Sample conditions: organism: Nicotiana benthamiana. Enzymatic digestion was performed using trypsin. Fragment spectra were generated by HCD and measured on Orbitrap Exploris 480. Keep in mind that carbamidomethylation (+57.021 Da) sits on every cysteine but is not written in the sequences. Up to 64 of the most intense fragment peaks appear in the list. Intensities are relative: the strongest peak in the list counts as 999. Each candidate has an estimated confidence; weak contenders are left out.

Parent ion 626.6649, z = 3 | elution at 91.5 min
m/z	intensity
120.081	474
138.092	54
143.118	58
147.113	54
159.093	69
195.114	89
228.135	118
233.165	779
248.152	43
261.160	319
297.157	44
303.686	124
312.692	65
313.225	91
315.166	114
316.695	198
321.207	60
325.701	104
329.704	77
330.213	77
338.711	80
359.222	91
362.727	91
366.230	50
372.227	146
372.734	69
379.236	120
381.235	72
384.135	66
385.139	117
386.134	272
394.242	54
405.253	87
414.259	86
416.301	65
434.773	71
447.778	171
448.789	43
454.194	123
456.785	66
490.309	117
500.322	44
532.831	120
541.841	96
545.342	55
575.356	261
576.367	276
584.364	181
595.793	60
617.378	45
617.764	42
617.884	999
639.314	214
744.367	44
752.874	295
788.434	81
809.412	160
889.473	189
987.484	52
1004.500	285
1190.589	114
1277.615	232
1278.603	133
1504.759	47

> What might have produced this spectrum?
LFIGGISWDTNEERLK
Conf.: very high, 99%

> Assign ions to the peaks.
147.113 -> y1, 416.301 -> y3, 545.342 -> y4, 788.434 -> y6, 889.473 -> y7, 1004.500 -> y8, 1190.589 -> y9, 595.793 -> y9++, 1277.615 -> y10, 639.314 -> y10++, 1504.759 -> y13, 752.874 -> y13++, 809.412 -> y14++, 261.160 -> b2, 987.484 -> y8-NH3, 744.367 -> y13-NH3++, 233.165 -> a2, 228.135 -> internal IGG, 315.166 -> internal GGIS, 120.081 -> imm F, 159.093 -> imm W